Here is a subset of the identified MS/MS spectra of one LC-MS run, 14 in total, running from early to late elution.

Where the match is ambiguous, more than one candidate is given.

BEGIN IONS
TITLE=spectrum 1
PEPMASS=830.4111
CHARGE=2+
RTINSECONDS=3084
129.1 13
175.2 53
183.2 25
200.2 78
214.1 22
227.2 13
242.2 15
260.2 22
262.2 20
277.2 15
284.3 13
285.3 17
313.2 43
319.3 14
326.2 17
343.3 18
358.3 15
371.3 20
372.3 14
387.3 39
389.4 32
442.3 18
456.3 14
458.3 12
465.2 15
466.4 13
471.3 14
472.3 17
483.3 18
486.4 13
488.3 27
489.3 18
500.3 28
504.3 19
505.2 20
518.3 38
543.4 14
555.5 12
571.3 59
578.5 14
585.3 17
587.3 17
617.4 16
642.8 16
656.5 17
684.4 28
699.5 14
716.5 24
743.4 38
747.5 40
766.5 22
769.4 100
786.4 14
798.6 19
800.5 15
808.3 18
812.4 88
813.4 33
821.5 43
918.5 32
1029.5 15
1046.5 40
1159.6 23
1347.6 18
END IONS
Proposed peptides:
- AQLSTIQSDEVTPDR (0.99)
Precursor mass error: -2.1 ppm
Cleavages seen: 10 of 14
Order taken from the database: A1-Q2, S4-T5, S8-D9, P13-D14
Marked peaks:
175.2,y1
183.2,b2-NH3
200.2,b2
285.3,a3
313.2,b3
387.3,y3
471.3,y4-NH3
483.3,b5-H2O
488.3,y4
587.3,y5
716.5,y6
812.4,b8-NH3
813.4,b8-NH3 M+1
821.5,prec-H2O(2+)
918.5,y8
1029.5,y9-NH3
1046.5,y9
1159.6,y10
1347.6,y12

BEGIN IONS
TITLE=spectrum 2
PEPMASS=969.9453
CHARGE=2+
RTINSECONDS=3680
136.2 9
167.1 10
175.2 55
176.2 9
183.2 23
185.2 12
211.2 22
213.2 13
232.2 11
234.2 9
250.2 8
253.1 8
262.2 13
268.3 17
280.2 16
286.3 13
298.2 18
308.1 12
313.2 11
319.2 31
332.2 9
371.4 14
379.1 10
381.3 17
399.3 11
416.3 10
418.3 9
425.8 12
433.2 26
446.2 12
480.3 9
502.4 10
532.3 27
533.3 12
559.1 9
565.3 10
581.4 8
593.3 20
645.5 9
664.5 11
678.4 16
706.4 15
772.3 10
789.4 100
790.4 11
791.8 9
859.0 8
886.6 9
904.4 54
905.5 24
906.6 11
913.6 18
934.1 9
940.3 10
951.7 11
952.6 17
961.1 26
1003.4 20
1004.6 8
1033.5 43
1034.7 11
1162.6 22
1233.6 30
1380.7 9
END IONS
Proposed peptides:
- LPSTC[Carbamidomethyl]FAEEDGSIVNSGR (0.99)
Precursor mass error: -1.5 ppm
Cleavages seen: 16 of 17
Order taken from the database: G11-S12
Marked peaks:
175.2,y1
183.2,a2
211.2,b2
232.2,y2
280.2,b3-H2O
298.2,b3
319.2,y3
381.3,b4-H2O
399.3,b4
433.2,y4
532.3,y5
533.3,y5 M+1
559.1,b5
645.5,y6
678.4,a6
706.4,b6
789.4,y8
790.4,y8 M+1
904.4,y9
905.5,y9 M+1
913.6,y17(2+)
961.1,prec-H2O(2+)
1033.5,y10
1034.7,y10 M+1
1162.6,y11
1233.6,y12
1380.7,y13

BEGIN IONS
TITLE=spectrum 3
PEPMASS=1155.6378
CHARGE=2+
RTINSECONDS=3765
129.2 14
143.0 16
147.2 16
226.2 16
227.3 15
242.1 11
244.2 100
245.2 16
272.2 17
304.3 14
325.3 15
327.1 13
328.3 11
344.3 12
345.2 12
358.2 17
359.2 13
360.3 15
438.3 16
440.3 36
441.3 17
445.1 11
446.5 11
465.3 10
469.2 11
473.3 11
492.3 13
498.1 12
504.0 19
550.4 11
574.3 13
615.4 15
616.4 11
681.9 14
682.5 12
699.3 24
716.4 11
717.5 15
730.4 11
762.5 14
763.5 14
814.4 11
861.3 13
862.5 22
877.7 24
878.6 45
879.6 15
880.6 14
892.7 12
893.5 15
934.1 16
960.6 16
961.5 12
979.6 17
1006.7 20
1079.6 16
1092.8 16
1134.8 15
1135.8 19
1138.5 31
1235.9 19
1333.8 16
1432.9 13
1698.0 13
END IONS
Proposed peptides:
- AAESQQTYVVVEKPVIQPVPK (0.99)
Precursor mass error: -0.9 ppm
Cleavages seen: 8 of 20
Order taken from the database: S4-Q6, Y8-V11, E12-K13, P14-Q17, P18-P20
Marked peaks:
129.2,y1-H2O
143.0,b2
147.2,y1
226.2,y2-H2O
244.2,y2 or a3
272.2,b3
325.3,y3-H2O
440.3,y4
469.2,b5-H2O
550.4,y5-H2O
615.4,b6
699.3,b7-NH3
716.4,b7
717.5,b13(2+)
762.5,y7-H2O
763.5,y7-NH3
861.3,b8-H2O
862.5,b8-NH3
877.7,y8
960.6,b9-H2O
1134.8,y10

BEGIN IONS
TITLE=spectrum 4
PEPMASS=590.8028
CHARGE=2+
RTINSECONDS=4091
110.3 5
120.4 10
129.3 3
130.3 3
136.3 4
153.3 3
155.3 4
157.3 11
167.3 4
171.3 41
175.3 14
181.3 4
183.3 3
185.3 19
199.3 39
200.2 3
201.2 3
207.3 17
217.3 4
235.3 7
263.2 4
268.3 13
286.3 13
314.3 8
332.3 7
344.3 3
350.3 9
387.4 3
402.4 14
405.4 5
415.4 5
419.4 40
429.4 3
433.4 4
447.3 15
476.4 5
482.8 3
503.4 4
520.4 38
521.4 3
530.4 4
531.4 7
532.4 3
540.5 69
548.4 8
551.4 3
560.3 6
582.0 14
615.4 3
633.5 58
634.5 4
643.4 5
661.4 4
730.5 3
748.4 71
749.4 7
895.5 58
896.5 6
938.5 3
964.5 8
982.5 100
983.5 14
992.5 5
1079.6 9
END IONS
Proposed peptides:
- TPSFDLTPFR (0.99)
Precursor mass error: -1.2 ppm
Cleavages seen: 8 of 9
Order taken from the database: P8-F9
Marked peaks:
120.4,Imm-F
157.3,y1-H2O
171.3,a2
175.3,y1
181.3,b2-H2O
199.3,b2
268.3,b3-H2O
286.3,b3
402.4,y3-NH3
405.4,a4
415.4,b4-H2O
419.4,y3
433.4,b4
503.4,y4-NH3
520.4,y4
521.4,y4 M+1
530.4,b5-H2O
540.5,y9(2+)
548.4,b5
582.0,prec-H2O(2+)
615.4,y5-H2O
633.5,y5
634.5,y5 M+1
643.4,b6-H2O
661.4,b6
730.5,y6-H2O
748.4,y6
749.4,y6 M+1
895.5,y7
896.5,y7 M+1
964.5,y8-H2O
982.5,y8
983.5,y8 M+1
1079.6,y9

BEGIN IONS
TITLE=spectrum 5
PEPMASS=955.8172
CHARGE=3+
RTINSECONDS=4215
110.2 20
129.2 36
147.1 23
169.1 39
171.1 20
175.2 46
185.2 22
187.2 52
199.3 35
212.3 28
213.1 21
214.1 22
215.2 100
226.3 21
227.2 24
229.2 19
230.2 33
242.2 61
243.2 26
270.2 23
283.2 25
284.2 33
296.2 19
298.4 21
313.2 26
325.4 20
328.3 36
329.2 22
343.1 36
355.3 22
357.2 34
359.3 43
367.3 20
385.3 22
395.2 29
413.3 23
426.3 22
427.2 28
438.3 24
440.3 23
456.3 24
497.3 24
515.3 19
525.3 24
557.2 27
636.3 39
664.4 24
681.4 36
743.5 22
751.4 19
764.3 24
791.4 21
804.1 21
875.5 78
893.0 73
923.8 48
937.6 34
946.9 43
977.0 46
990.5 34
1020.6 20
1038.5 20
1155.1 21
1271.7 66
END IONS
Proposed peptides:
- TLLQTPTASPAPESVTPALDGHSQSFGR (0.90)
Precursor mass error: -0.2 ppm
Cleavages seen: 12 of 27
Order taken from the database: T1-L2, P6-A8, P10-A11, P12-T16, P17-L19, G21-H22, S23-G27
Marked peaks:
110.2,Imm-H
175.2,y1
187.2,a2
214.1,y2-H2O
215.2,b2
328.3,b3
438.3,b4-H2O or y8(2+)
456.3,b4
681.4,y6
875.5,y8
893.0,y17(2+)
977.0,y19(2+)
990.5,y9
1020.6,y20(2+)
1155.1,y23(2+)
1271.7,y12

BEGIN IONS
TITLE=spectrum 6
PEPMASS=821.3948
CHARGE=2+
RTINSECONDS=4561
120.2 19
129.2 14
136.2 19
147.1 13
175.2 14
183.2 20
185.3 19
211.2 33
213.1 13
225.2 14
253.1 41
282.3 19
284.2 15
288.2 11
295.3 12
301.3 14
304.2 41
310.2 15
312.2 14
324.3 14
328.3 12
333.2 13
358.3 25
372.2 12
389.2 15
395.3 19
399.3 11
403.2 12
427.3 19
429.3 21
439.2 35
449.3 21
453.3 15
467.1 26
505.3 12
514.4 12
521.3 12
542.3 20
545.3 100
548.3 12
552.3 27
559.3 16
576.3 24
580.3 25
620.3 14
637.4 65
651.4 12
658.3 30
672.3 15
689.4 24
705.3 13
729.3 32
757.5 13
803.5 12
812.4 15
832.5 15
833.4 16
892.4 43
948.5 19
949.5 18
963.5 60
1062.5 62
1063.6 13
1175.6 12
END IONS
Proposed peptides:
- MGDYIVAYALPDDAK (0.99)
Precursor mass error: -0.3 ppm
Cleavages seen: 10 of 14
Order taken from the database: M1-D3, P11-D12, D13-A14
Marked peaks:
136.2,Imm-Y
147.1,y1
304.2,b3
333.2,y3
439.2,a4
467.1,b4
545.3,y5
552.3,a5
580.3,b5
651.4,a6
658.3,y6
729.3,y7
812.4,prec-H2O(2+)
892.4,y8
963.5,y9
1062.5,y10
1063.6,y10 M+1
1175.6,y11

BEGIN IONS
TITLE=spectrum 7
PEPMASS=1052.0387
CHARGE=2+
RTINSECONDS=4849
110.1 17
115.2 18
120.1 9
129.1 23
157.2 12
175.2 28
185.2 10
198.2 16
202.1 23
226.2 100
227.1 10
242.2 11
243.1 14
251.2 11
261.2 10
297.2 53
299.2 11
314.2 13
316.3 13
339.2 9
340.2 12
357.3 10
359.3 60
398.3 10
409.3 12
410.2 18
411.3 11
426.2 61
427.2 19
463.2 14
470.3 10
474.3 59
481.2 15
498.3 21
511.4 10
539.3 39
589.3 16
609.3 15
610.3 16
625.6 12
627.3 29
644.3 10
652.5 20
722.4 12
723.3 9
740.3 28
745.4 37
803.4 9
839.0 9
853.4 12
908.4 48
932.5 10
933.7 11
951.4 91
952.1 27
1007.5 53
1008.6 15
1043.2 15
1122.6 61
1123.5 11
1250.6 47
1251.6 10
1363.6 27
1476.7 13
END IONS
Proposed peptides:
- SNPQAELIKDVYGVDDALR (0.99)
Precursor mass error: -0.7 ppm
Cleavages seen: 15 of 18
Order taken from the database: S1-N2, G13-V14, A17-L18
Marked peaks:
157.2,y1-H2O
175.2,y1
185.2,b2-NH3
202.1,b2
299.2,b3
359.3,y3
409.3,b4-H2O
410.2,b4-NH3
427.2,b4
470.3,a5
474.3,y4
481.2,b5-NH3
498.3,b5
589.3,y5
609.3,b6-H2O
610.3,b6-NH3
627.3,b6
722.4,b7-H2O
740.3,b7
745.4,y7
803.4,y14(2+)
839.0,y15(2+)
853.4,b8
908.4,y8
951.4,y17(2+)
1007.5,y9
1008.6,y9 M+1
1043.2,prec-H2O(2+)
1122.6,y10
1123.5,y10 M+1
1250.6,y11
1251.6,y11 M+1
1363.6,y12
1476.7,y13

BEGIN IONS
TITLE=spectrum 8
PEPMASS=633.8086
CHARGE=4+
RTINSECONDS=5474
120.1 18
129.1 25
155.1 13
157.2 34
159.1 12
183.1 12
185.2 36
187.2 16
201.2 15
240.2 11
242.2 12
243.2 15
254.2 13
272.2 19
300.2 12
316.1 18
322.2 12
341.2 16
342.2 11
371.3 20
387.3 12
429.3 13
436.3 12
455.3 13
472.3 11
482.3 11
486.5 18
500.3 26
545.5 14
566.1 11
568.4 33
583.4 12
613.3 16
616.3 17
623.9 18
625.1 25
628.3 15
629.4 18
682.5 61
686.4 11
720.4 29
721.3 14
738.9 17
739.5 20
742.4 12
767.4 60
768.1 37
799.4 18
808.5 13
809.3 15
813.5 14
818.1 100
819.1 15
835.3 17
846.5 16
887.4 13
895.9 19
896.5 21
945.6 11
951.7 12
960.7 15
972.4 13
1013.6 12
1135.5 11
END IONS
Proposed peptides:
- LAEDALEGVTGLVEYHDHFNRF (0.99)
Precursor mass error: -1.1 ppm
Cleavages seen: 17 of 21
Order taken from the database: L1-A2, E3-D4, V13-E14, R21-F22
Marked peaks:
120.1,Imm-F
157.2,a2
185.2,b2
322.2,y2
429.3,b4
436.3,y3
472.3,a5
482.3,b5-H2O
500.3,b5
568.4,y8(2+)
583.4,y4
613.3,b6
629.4,prec-H2O(4+)
682.5,y10(2+)
720.4,y5
721.3,y5 M+1
738.9,y11(2+)
742.4,b7
767.4,y12(2+)
799.4,b8
818.1,y13(2+)
835.3,y6
895.9,y15(2+)
960.7,y16(2+)
972.4,y7
1135.5,y8

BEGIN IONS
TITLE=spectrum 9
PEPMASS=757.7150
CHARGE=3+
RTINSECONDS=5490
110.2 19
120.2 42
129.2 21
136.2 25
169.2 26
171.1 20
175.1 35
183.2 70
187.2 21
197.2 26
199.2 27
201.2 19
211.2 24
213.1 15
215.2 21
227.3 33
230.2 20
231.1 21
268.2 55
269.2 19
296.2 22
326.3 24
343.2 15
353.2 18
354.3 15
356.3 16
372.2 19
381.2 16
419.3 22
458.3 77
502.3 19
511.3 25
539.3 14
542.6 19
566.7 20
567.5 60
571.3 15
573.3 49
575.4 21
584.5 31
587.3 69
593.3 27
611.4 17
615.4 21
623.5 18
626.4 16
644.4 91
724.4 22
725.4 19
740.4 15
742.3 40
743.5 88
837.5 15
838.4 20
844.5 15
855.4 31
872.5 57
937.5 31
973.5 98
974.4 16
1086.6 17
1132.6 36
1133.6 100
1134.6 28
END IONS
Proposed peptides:
- FAHSNGQLNDTLTEVADGLLR (0.99)
Precursor mass error: -2.6 ppm
Cleavages seen: 12 of 20
Order taken from the database: F1-H3, S4-Q7, N9-D10, G18-L20
Marked peaks:
110.2,Imm-H
120.2,Imm-F
175.1,y1
201.2,y3(2+) or b2-H2O
356.3,b3
372.2,b7(2+) or y7(2+)
458.3,y4
542.6,b10(2+)
573.3,y5
584.5,b11-H2O(2+)
593.3,b11(2+)
644.4,y6
724.4,b7-H2O
742.3,b7
743.5,y7
837.5,b8-H2O
838.4,b8-NH3
855.4,b8
872.5,y8
973.5,y9
974.4,y9 M+1
1086.6,y10

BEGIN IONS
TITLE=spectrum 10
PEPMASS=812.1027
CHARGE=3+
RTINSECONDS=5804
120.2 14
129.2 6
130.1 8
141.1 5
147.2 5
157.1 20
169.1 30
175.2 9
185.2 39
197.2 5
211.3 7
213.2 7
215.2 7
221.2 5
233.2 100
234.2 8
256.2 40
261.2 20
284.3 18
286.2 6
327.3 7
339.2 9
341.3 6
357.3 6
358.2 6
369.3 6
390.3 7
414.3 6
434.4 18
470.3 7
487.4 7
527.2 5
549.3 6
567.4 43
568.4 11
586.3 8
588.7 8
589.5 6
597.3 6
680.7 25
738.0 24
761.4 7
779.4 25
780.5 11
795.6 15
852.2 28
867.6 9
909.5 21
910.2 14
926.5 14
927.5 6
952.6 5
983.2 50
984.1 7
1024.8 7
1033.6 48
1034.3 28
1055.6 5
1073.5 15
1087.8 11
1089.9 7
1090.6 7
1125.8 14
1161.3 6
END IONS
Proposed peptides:
- IAALTFDLDDTLYDNRPVILR (0.99)
Precursor mass error: -1.7 ppm
Cleavages seen: 14 of 20
Order taken from the database: L12-D14, N15-R16, P17-L20
Marked peaks:
120.2,Imm-F
157.1,a2 or y1-H2O
175.2,y1
185.2,b2
256.2,b3
341.3,a4
369.3,b4
434.4,y7(2+)
470.3,b5
588.7,b11(2+)
597.3,y5
680.7,y11(2+)
738.0,y12(2+)
795.6,y13(2+)
852.2,y14(2+)
867.6,y7
909.5,y15(2+)
983.2,y16(2+)
1033.6,y17(2+)
1125.8,y19(2+)
1161.3,y20(2+)

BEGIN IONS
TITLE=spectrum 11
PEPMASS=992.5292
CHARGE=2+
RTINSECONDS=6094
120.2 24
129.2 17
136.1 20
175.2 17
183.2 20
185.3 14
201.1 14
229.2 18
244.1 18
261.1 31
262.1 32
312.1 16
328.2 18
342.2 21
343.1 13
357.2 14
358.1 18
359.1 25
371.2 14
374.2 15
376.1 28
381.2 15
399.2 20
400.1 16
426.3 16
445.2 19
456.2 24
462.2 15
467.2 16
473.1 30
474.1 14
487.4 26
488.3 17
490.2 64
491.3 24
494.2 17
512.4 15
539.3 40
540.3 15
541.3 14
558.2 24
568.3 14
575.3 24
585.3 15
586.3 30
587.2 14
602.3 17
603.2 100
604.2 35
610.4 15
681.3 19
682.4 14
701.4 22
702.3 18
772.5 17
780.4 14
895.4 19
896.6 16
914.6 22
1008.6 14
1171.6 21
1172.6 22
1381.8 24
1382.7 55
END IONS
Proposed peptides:
- M[Oxidation]NNNLPIGSIAAAVDLLNK (0.99)
Precursor mass error: -1.0 ppm
Cleavages seen: 12 of 18
Order taken from the database: M1-N2, P6-I7, G8-I10, N18-K19
Marked peaks:
129.2,y1-H2O
244.1,y2-NH3 or b2-H2O
261.1,y2
262.1,b2
357.2,y3-NH3
358.1,b3-H2O
359.1,b3-NH3
374.2,y3
376.1,b3
462.2,a4
473.1,b4-NH3
487.4,y4
490.2,b4
491.3,b4 M+1
575.3,a5
585.3,y5-NH3 or b5-H2O
586.3,b5-NH3
587.2,b5-NH3 M+1
602.3,y5
603.2,b5
604.2,b5 M+1
701.4,y6
772.5,y7
914.6,y9
1171.6,y12
1381.8,y14
1382.7,b14

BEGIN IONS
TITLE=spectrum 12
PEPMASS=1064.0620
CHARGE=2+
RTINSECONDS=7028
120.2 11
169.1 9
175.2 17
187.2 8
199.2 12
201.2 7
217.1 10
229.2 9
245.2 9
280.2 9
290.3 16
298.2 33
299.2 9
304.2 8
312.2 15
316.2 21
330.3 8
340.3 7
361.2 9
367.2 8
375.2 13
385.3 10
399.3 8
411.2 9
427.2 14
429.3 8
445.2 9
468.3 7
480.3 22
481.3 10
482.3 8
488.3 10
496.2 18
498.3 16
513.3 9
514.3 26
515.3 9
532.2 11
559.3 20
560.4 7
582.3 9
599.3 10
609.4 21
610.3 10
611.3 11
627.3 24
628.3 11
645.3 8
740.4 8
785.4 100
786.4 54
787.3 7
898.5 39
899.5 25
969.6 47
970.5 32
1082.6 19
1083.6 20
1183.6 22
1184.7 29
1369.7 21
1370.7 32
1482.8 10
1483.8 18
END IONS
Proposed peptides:
- ESVESILGETLALPEALAER (0.99)
Precursor mass error: -0.6 ppm
Cleavages seen: 16 of 19
Order taken from the database: E1-S2, G8-E9, P14-E15
Marked peaks:
175.2,y1
199.2,b2-H2O
217.1,b2
298.2,b3-H2O
304.2,y2
316.2,b3
375.2,y3
427.2,b4-H2O
445.2,b4
488.3,y4
514.3,b5-H2O
515.3,b5-H2O M+1
532.2,b5
559.3,y5
560.4,y5 M+1
627.3,b6-H2O
628.3,b6-H2O M+1
645.3,b6
740.4,b7-H2O
785.4,y7
786.4,y7 M+1
898.5,y8
899.5,y8 M+1
969.6,y9
970.5,y9 M+1
1082.6,y10
1183.6,y11
1369.7,y13
1482.8,y14

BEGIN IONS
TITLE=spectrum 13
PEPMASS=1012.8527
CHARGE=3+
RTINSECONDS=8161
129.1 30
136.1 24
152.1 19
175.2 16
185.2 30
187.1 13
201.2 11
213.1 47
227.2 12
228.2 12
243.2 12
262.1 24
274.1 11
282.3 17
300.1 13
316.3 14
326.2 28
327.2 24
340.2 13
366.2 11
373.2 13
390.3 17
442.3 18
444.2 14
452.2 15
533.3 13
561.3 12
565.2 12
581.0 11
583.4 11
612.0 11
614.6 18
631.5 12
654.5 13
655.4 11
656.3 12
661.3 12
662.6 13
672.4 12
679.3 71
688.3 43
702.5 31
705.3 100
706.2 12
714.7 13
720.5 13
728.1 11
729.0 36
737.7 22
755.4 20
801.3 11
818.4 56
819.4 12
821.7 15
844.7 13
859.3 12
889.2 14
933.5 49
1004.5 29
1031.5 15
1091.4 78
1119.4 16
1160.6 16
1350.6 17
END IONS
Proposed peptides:
- KFNQLATEVENTVVLC[Carbamidomethyl]VSADLPFAQSR (0.99)
Precursor mass error: -0.8 ppm
Cleavages seen: 12 of 26
Order taken from the database: K1-L5, T7-V9, N11-L15, C16-V17, P22-Q25
Marked peaks:
175.2,y1
262.1,y2
316.3,b5(2+)
373.2,b3-NH3 or y3-NH3
390.3,y3 or b3
444.2,y4-NH3
581.0,b10(2+)
631.5,b5
688.3,b12(2+) or y6-NH3
702.5,b6
705.3,y6
706.2,y6 M+1
729.0,b13-H2O(2+)
801.3,y7-NH3
818.4,y7
819.4,y7 M+1
933.5,y8
1004.5,y9
1031.5,b9
1091.4,y10
1160.6,b10
1350.6,y12

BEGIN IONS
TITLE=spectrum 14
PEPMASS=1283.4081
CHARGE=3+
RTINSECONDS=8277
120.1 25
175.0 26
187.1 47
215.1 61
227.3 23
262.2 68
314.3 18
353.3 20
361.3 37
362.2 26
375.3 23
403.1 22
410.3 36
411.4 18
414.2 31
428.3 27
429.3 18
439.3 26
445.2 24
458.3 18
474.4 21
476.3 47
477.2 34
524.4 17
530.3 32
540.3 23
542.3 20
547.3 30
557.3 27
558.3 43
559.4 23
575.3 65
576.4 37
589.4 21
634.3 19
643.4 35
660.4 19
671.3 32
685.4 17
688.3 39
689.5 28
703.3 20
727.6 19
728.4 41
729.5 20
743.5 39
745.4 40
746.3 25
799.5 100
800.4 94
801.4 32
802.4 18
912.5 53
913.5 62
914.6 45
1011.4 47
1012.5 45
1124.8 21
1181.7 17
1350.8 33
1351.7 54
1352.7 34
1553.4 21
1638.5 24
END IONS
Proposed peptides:
- TLFNVLGPLINPAHPPLALIGVYSPELVLPIAETLR (0.90)
Precursor mass error: +0.2 ppm
Cleavages seen: 10 of 35
Order taken from the database: T1-L2, F3-N4, P8-H14, P15-V28, P30-I31, A32-L35
Marked peaks:
120.1,Imm-F
175.0,y1
187.1,a2
215.1,b2
458.3,b4-H2O
476.3,b4
547.3,a5
557.3,b5-H2O
558.3,b5-NH3
575.3,b5
589.4,y5
660.4,a6
685.4,y6-NH3
688.3,b6
728.4,b7-NH3
729.5,b7-NH3 M+1
745.4,b7
746.3,b7 M+1
799.5,y7
912.5,y8
1124.8,y10 or b22(2+)
1181.7,y22(2+)
1350.8,y12 or b13

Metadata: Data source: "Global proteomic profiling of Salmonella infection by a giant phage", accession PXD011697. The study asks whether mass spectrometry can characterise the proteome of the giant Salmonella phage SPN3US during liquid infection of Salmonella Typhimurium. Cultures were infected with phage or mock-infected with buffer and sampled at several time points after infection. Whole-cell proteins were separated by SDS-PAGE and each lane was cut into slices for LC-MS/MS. Sample conditions: organism: Salmonella enterica serovar Typhimurium; material: cells; medium: M9CA medium with glucose. Enzyme: trypsin. The experiment used Orbitrap Fusion Lumos as its mass spectrometer. Fragments were measured at unit resolution, so match them within 0.5 m/z.